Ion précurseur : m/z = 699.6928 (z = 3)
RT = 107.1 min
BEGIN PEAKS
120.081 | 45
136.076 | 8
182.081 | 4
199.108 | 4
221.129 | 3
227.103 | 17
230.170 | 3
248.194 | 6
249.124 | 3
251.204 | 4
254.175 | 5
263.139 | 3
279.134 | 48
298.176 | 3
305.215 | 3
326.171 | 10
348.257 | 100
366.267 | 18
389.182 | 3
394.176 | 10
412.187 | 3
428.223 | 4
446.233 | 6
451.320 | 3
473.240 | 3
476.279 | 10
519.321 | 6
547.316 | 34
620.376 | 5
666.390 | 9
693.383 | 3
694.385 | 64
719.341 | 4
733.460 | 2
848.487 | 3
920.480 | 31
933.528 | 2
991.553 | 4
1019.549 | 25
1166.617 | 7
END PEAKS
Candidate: (tmtpro)-GNAFPEVFYTFLQPY, 99%
Mods: a TMTpro tag on the N-terminus
Calculated monoisotopic mass: 2096.0580 Da
Mass error: -0.7 ppm
Explained intensity: 67%
Bonds covered: 8 of 14
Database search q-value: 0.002
Source protein: Phosphoinositide 3-kinase regulatory subunit 4 (Pik3r4, P0C0R5)
Specificity: one end was not made by the enzyme
Order taken from the database: G1-N2, P5-E6, Y9-Q13
Annotation: 182.081 (y1); 279.134 (y2); 476.279 (b2); 547.316 (b3); 694.385 (b4); 920.480 (b6); 1019.549 (b7); 1166.617 (b8); 389.182 (y3-H2O); 519.321 (a3); 666.390 (a4); 991.553 (a7); 199.108 (internal-PE-CO); 221.129 (internal-TF-CO); 227.103 (internal-PE); 249.124 (internal-TF); 326.171 (internal-PEV); 394.176 (internal-FYT-H2O); 412.187 (internal-FYT); 473.240 (internal-FPEV); 120.081 (Imm-F); 136.076 (Imm-Y); 305.215 (cleaved tag)

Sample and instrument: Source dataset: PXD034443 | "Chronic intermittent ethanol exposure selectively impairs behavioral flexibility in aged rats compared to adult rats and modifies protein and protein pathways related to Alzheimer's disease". organism=Rattus norvegicus. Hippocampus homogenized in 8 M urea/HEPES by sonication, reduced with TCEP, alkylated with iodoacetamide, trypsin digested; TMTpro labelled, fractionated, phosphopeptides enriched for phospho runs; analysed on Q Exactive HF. Recorded for this sample: material: hippocampus; time: aged (70 weeks old at start); tmt mix: ethanol gavage and water gavage rats; fraction: 15. Enzymatic digestion was performed using trypsin. Analysis was carried out on Q Exactive HF.